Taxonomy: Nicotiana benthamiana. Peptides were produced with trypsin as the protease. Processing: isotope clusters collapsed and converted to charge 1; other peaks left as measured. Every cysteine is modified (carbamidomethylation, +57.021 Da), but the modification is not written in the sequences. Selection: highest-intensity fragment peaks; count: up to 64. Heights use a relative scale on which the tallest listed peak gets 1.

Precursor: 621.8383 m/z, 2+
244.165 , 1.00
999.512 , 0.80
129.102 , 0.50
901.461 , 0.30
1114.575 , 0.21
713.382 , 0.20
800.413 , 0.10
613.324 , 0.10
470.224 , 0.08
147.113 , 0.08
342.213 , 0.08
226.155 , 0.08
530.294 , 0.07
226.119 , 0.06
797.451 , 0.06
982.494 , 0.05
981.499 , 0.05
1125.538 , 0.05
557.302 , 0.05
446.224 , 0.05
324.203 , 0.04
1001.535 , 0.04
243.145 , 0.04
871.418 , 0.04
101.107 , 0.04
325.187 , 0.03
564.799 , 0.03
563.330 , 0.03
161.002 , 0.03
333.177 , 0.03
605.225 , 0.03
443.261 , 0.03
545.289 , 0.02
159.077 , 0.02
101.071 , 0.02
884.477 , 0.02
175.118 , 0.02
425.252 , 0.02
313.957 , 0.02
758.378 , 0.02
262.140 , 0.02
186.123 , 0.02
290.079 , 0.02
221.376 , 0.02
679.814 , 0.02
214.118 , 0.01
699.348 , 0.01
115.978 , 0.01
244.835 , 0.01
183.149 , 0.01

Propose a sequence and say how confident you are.
KNVTSPAVSDPK
Certainty: very strong

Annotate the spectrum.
{"y1": 147.113, "y2": 244.165, "y4": 446.224, "y5": 545.289, "y7": 713.382, "y8": 800.413, "y9": 901.461, "y11": 1114.575, "b2": 243.145, "b3": 342.213, "b4": 443.261, "b5": 530.294, "b8": 797.451, "b9": 884.477, "b10": 999.512, "y1-H2O": 129.102, "y2-H2O": 226.155, "b2-NH3": 226.119, "b3-H2O": 324.203, "b3-NH3": 325.187, "b4-H2O": 425.252, "b10-H2O": 981.499, "a1": 101.107, "parent-NH3(2+)": 613.324, "NV-CO internal": 186.123, "NV internal": 214.118, "PAVSD internal": 470.224, "b10-H2O isotope": 982.494}

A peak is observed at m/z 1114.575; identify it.
What appears at m/z 1114.575 is y11, namely the last 11 residues (NVTSPAVSDPK), charge 1+.